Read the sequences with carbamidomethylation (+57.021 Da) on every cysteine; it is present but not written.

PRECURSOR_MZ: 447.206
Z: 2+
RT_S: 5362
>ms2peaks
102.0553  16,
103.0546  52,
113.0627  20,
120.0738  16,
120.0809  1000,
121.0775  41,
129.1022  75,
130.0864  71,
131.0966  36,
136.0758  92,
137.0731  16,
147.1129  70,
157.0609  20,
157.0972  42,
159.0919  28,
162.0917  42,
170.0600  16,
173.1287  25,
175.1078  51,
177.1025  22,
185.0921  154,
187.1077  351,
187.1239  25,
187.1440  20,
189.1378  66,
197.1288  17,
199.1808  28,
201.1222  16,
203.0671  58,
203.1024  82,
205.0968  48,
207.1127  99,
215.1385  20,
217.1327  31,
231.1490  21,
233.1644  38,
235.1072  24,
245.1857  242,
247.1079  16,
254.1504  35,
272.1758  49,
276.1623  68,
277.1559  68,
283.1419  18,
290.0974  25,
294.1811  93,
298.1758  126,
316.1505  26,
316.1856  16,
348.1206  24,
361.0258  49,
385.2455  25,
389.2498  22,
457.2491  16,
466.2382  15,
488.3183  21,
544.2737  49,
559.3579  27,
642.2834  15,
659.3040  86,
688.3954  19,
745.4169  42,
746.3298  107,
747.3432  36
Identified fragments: 147.11 (y1) | 294.18 (y2) | 457.25 (y3) | 544.27 (y4) | 659.30 (y5) | 746.33 (y6) | 235.11 (b2) | 129.10 (y1-H2O) | 130.09 (y1-NH3) | 277.16 (y2-NH3) | 642.28 (y5-NH3) | 207.11 (a2) | 203.07 (internal SD) | 290.10 (internal SDS) | 120.08 (immonium F) | 136.08 (immonium Y)
Peptide call: FSDSYFK - confident, 99%
Calculated monoisotopic mass: 892.3967 Da; Share of listed intensity explained: 47%; Backbone bonds with an ion: 6 of 6; Organism: Physcomitrium patens; Neutral mass: 892.397 Da; Residues whose order the peaks leave open: none

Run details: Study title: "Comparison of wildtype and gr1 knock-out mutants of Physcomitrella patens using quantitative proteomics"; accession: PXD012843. The sample comes from Physcomitrium patens. Conditions of this sample: material: protonema; treatment: high light; time: 1 h; mixed genotypes: wild type background (plastid roGFP2 sensor line) and gr1 knockout. Protease for the digest: trypsin. The instrument was Q Exactive, and the fragmentation method was HCD.